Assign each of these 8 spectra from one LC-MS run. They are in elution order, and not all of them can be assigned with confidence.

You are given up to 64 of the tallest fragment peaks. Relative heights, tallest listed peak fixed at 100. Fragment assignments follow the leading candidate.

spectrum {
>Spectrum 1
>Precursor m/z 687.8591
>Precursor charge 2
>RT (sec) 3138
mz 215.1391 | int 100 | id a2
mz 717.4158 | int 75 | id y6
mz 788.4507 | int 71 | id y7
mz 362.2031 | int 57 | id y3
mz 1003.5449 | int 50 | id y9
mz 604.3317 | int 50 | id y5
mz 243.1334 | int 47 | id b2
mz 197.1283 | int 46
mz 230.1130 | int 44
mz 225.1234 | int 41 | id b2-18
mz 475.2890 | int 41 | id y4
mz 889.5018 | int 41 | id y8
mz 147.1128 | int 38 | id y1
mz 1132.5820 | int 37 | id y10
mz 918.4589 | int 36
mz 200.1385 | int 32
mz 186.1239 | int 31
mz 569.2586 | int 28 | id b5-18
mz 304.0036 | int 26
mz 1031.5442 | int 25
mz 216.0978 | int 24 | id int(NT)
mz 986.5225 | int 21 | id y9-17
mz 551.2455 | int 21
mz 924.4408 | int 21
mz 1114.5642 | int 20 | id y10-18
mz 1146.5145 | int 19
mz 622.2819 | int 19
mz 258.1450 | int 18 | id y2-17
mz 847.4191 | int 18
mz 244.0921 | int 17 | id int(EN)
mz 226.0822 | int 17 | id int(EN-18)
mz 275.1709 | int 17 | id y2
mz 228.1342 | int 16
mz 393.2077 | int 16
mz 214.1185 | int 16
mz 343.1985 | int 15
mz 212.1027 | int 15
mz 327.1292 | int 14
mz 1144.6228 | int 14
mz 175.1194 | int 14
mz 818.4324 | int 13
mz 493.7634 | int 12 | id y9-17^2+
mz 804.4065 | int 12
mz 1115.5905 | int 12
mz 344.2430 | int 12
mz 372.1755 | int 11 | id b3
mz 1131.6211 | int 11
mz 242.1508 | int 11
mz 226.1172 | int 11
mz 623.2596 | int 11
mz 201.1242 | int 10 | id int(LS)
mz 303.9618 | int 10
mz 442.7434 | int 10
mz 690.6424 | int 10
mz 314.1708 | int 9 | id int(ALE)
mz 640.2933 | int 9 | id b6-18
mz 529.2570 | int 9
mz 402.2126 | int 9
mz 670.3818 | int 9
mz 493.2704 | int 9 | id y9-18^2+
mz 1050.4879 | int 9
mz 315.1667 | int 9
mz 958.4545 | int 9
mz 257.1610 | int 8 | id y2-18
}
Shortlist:
* ELENTALELSQK (confidence 0.99)
Formula: C58H99N15O23
Source protein: Golgin A4 (GOLGA4, A0A3Q1N365)
Precursor neutral mass: 1373.704 Da

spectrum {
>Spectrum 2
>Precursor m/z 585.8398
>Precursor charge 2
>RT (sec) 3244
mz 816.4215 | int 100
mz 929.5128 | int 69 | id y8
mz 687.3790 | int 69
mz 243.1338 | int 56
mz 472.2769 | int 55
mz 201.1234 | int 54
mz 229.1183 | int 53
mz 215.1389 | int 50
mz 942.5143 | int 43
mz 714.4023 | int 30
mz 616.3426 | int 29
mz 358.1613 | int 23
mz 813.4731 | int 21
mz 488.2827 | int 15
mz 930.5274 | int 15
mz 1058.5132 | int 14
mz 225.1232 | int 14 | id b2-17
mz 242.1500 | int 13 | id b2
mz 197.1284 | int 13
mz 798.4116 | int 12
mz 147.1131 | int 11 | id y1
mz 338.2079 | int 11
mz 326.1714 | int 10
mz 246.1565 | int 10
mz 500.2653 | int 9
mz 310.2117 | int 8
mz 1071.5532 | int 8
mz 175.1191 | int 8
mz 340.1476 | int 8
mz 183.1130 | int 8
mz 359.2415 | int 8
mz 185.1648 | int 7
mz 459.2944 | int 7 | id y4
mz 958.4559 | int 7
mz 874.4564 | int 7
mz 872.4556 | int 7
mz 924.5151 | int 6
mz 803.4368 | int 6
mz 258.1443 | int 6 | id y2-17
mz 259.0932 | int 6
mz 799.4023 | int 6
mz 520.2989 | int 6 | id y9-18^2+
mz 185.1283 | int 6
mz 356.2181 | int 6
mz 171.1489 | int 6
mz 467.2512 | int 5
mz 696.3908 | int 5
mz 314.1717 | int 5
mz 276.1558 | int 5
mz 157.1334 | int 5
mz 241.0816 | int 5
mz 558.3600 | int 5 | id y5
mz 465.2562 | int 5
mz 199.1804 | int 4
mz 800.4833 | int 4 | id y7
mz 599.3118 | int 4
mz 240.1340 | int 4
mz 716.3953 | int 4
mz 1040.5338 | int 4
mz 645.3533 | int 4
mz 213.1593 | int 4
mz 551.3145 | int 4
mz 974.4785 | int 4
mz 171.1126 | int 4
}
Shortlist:
* LQEEIVALQK (confidence 0.90)
Formula: C52H91N13O17
Source protein: LOC781710 protein (LOC781710, Q0II27)
Precursor neutral mass: 1169.665 Da
Further peaks fit a co-eluting peptide: VEEVELPVEK (2+, m/z 585.82): b2 229.12, y2 276.16, b3 358.16, y4 472.28, y6 714.40, y7 813.47, y8 942.51, y9 1071.55

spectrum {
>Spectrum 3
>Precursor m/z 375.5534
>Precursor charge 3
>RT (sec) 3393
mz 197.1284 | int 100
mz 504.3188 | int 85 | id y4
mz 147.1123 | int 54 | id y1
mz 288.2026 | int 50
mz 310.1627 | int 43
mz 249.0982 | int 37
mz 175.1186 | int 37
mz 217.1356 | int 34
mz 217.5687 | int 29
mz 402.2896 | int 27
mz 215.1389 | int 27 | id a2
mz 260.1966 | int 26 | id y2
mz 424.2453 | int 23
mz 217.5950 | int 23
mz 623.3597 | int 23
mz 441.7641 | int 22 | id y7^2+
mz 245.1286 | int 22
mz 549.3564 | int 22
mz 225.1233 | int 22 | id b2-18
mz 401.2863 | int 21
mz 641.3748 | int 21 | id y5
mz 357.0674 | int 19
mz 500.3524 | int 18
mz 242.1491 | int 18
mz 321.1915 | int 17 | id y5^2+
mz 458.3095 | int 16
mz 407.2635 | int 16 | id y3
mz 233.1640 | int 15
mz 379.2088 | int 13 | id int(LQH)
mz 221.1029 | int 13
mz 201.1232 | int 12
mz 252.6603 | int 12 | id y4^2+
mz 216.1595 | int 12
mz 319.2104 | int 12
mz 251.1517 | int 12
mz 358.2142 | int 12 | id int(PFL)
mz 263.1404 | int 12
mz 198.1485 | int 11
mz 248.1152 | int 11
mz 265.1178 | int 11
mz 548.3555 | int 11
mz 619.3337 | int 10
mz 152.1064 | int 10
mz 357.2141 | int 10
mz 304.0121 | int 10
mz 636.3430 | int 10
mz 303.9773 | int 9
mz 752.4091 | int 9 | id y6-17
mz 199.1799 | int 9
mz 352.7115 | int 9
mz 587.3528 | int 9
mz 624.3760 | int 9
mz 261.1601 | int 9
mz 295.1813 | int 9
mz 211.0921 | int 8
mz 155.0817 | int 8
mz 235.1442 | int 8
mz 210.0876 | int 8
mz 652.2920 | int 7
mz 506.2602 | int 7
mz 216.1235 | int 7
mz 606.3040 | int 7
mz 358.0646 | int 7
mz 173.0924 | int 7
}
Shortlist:
* ELLQHPFLK (confidence 0.99)
Formula: C54H85N13O13
Precursor neutral mass: 1123.638 Da

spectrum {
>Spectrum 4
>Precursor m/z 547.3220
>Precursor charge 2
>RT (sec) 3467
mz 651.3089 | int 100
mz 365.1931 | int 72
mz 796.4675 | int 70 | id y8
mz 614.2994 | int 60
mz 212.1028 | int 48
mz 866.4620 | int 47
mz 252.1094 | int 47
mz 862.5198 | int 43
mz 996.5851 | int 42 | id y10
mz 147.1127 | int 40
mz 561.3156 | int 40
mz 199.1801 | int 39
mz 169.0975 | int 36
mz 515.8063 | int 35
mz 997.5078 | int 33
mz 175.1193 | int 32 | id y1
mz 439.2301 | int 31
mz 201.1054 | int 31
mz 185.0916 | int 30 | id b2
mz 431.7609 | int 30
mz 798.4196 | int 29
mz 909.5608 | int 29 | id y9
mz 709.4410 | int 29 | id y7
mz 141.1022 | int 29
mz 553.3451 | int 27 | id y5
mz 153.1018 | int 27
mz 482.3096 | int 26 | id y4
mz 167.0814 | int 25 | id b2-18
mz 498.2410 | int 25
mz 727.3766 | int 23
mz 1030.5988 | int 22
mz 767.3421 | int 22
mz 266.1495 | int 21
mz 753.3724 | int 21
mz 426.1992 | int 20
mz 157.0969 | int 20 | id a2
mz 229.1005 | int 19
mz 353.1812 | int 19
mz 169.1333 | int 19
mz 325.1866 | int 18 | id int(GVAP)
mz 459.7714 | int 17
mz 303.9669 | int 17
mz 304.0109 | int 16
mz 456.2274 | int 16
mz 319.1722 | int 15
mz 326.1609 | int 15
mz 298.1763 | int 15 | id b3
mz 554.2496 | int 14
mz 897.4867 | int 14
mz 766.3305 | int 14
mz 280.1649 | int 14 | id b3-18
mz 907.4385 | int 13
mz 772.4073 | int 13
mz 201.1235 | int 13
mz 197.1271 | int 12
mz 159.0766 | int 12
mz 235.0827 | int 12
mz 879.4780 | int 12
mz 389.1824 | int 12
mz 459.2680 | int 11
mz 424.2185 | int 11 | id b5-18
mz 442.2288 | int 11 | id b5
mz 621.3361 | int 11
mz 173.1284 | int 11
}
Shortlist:
* PSLSGVAPLPR (confidence 0.90)
Formula: C49H84N14O14
Precursor neutral mass: 1092.629 Da
Further peaks fit a co-eluting peptide: NHLPVPNVDPDTYR (3+, m/z 546.28): b2 252.11, b3 365.19, y3 439.23, b5 561.32, y5 651.31, b7 772.41

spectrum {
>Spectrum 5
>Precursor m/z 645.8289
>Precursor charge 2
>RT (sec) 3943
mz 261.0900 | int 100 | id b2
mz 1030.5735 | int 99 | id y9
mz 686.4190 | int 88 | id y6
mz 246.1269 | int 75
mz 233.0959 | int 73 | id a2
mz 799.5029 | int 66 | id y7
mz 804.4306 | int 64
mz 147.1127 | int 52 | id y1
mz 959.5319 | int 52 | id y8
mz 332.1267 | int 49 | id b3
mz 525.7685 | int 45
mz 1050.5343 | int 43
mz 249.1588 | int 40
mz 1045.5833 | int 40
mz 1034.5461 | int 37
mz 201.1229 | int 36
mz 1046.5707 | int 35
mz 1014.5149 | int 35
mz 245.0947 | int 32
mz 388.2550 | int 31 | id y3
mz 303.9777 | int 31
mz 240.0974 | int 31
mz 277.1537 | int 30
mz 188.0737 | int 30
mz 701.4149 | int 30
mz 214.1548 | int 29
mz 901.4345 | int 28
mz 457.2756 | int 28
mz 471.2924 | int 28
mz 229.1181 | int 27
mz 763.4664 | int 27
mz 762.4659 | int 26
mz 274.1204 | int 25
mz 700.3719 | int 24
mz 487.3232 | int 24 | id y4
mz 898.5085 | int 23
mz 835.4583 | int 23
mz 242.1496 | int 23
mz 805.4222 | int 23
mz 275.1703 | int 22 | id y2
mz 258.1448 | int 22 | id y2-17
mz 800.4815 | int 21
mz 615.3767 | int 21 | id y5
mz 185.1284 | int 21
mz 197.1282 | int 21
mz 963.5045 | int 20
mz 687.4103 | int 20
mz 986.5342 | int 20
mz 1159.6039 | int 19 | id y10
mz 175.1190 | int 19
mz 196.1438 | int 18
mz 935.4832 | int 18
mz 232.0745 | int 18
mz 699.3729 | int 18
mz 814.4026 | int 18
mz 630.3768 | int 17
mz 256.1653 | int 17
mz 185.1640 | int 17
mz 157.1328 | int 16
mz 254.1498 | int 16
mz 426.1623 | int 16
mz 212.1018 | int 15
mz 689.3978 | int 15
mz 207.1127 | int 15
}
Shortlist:
* MEAC(cam)LAQVLQK (confidence 0.99)
Formula: C54H95N15O17S2
Source protein: CLIP-associating protein 1 (CLASP1, G3N2Y5)
Precursor neutral mass: 1289.643 Da

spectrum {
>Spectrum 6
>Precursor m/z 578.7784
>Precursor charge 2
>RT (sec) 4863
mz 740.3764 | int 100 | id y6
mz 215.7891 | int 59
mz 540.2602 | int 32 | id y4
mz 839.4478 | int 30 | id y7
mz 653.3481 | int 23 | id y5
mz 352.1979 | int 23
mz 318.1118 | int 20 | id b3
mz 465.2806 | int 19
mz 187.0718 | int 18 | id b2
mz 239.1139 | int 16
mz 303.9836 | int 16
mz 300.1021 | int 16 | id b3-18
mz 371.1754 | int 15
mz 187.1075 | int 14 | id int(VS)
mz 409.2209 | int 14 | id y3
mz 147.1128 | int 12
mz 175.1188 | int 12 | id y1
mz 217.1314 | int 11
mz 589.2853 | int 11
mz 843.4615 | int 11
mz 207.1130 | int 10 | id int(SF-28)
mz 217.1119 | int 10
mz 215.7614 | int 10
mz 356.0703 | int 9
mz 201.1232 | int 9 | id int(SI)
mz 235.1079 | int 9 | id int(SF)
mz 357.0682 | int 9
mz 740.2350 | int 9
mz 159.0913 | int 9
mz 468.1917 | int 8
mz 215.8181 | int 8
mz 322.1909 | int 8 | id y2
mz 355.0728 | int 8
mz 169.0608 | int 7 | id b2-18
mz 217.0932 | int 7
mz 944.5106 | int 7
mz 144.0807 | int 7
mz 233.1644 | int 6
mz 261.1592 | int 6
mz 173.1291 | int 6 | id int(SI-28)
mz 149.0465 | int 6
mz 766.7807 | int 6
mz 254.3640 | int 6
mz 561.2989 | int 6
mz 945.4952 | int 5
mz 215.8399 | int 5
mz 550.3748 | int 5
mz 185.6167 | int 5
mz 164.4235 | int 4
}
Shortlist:
* EGMVSIMSFR (confidence 0.99)
Formula: C49H81N13O15S2
Source protein: Complement component 5 (C5, A0A0F6QMJ3)
Precursor neutral mass: 1155.542 Da

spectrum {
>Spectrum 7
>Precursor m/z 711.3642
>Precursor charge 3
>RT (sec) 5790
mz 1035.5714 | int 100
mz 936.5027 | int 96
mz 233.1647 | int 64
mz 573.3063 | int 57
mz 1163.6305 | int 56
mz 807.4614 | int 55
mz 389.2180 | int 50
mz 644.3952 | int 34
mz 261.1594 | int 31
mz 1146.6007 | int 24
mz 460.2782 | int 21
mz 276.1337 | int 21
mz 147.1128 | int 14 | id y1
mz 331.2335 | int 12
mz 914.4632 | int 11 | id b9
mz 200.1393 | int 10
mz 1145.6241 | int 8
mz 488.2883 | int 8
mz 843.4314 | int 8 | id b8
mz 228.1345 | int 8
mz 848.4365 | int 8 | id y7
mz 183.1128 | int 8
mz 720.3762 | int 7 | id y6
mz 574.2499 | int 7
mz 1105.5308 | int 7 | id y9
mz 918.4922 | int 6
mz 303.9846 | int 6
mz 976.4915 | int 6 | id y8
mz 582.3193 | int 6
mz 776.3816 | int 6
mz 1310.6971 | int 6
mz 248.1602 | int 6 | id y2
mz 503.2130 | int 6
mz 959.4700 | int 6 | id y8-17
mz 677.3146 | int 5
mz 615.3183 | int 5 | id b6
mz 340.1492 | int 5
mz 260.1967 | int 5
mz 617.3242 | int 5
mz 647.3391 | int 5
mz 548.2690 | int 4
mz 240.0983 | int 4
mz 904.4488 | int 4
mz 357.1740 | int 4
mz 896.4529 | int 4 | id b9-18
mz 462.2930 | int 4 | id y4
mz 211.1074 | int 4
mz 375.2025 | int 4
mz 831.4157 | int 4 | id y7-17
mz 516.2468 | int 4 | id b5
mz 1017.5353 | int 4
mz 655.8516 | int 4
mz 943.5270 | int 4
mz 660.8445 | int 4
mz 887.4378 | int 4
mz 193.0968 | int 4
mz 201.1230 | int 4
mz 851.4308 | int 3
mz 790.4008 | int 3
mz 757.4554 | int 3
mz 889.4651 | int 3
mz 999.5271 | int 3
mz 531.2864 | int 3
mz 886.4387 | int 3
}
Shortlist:
* TPM(ox)GIVLDALEQQEETITK (confidence 0.90)
Formula: C91H154N22O34S
Source protein: PRA1 family protein 3 (ARL6IP5, Q5E9M1)
Precursor neutral mass: 2131.071 Da

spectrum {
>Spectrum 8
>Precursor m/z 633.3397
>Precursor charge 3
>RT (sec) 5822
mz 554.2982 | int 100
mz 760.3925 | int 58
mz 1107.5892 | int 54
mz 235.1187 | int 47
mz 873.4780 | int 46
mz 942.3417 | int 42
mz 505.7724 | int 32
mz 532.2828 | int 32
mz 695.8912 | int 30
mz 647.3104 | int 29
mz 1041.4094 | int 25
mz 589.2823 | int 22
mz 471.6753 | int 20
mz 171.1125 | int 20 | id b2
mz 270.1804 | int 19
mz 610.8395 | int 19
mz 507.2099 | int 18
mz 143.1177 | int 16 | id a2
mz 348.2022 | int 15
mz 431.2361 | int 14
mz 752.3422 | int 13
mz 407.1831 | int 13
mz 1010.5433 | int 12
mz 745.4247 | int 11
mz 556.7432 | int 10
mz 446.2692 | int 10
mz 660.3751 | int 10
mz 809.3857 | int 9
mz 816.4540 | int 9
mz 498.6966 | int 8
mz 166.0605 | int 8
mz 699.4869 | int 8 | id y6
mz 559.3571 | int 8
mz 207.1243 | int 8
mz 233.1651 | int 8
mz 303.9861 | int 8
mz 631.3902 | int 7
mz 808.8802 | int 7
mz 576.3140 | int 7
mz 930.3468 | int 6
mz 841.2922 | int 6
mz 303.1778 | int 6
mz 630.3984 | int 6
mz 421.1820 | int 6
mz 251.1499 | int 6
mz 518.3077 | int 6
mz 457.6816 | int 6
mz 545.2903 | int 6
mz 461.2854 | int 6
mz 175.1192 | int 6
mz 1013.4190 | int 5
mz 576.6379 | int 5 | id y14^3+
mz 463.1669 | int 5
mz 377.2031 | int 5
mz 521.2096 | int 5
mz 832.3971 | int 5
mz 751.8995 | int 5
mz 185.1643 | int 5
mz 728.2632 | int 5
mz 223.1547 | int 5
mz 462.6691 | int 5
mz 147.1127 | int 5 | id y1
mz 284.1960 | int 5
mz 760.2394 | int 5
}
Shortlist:
* GIPEFYDYDVALVRLK (confidence 0.60)
* another sequence or form (confidence 0.40)
Precursor neutral mass: 1896.997 Da

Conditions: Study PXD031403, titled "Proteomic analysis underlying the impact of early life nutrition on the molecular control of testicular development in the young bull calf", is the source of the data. Species of origin: Bos taurus. Sample details: material: testes parenchyma. Digestion was done with trypsin. How were the spectra acquired? On Q Exactive, using HCD.